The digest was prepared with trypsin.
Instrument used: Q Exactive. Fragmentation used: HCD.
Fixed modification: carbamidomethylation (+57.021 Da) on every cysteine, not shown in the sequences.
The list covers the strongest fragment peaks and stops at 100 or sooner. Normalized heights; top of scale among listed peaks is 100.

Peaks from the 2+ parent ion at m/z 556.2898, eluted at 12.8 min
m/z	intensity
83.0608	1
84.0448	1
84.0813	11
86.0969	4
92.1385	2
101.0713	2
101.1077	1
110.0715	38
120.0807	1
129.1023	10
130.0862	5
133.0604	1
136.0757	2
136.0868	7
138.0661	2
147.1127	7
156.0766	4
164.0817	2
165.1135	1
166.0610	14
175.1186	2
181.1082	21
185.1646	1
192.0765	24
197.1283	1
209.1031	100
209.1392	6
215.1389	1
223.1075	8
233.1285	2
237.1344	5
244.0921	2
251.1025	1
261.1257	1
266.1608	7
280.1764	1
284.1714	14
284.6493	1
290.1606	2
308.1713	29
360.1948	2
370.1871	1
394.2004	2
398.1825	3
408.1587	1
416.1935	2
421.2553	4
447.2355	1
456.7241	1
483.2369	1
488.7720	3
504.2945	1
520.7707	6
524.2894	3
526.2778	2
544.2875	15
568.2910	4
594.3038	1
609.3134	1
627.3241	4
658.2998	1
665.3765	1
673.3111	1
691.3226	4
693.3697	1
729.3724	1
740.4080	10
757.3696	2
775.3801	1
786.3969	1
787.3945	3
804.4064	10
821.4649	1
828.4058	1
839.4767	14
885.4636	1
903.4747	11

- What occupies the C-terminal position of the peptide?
  K (lysine).

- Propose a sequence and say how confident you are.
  {"AHVIM[Oxidation]PYHK": "confident, 99%"}

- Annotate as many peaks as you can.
  b(2) at 209.1031, immonium H at 110.0715, b(3) at 308.1713, a(2) at 181.1082, y(4) at 544.2875, y(2) at 284.1714, y(7)-CH4SO at 839.4767, y(7) at 903.4747, immonium K-NH3 at 84.0813, y(1)-H2O at 129.1023, y(6) at 804.4064, y(6)-CH4SO at 740.4080, y(2)-H2O at 266.1608, y(1) at 147.1127, y(8)^2 at 520.7707, internal-HV-CO at 209.1392, internal-HV at 237.1344, y(1)-NH3 at 130.0862, y(5)-CH4SO at 627.3241, b(5) at 568.2910, b(4) at 421.2553, y(5) at 691.3226, immonium L/I at 86.0969, precursor-CH4SO^2 at 524.2894, internal-PYH at 398.1825, y(8)-CH4SO^2 at 488.7720, immonium Y at 136.0757, b(3)-H2O at 290.1606, y(4)-H2O at 526.2778, internal-VIM[Oxidation] at 360.1948, b(5)-CH4SO at 504.2945, b(8)^2 at 483.2369, b(7) at 828.4058, a(3) at 280.1764, y(3) at 447.2355, internal-IM[Oxidation] at 261.1257, b(5)^2 at 284.6493, internal-M[Oxidation]PY at 408.1587, immonium K at 101.1077

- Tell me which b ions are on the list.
  b2, b3, b4, b5, b7 and b8.